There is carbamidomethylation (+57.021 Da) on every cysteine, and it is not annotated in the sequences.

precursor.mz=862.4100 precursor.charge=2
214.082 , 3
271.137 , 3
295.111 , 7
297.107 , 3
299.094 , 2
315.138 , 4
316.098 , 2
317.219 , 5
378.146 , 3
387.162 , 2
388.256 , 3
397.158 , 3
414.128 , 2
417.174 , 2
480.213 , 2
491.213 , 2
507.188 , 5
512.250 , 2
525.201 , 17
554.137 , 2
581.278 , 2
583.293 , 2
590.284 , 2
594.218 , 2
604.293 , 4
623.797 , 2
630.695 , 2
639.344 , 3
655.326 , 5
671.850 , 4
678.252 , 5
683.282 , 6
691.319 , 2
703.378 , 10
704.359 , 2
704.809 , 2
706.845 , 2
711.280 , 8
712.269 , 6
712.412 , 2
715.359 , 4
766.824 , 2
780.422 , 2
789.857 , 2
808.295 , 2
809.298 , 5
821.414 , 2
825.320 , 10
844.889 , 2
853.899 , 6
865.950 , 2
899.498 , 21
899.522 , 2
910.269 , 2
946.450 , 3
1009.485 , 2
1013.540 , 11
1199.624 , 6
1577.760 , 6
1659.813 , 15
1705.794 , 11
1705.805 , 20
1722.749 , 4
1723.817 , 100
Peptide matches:
#1 FM(ox)TEWNPVWEAAVK (99%)
Monoisotopic mass: 1722.8076 Da; Precursor error: -1.2 ppm; Intensity explained: 59%; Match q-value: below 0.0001; From protein: FACT complex subunit SPT16 (SPT16, P32558); Location: 143-156; Organism: Saccharomyces cerevisiae; Measured neutral mass: 1722.805 Da; Order taken from the database: F1-M2, T3-E4, P7-V8, W9-E10, A12-K14
What each peak is: {"295.111": "b2+", "317.219": "y3+", "378.146": "b3-H2O+", "388.256": "y4+", "417.174": "int(TEW)", "507.188": "b4-H2O+", "512.250": "int(PVWE)", "525.201": "b4+", "683.282": "a5+", "703.378": "y6+", "706.845": "y12-NH3++", "711.280": "b5+", "715.359": "y12++", "808.295": "b6-NH3+", "825.320": "b6+", "853.899": "p-NH3++", "899.498": "y8+", "1013.540": "y9+", "1199.624": "y10+", "1723.817": "p+"}

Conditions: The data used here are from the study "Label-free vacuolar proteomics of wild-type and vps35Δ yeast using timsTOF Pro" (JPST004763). Source organism: Saccharomyces cerevisiae. Sample conditions: strain: BY4741; material: isolated vacuoles; genotype: wild type; time: stationary phase. Protein digestion was performed with trypsin. Instrument for these spectra: timsTOF Pro.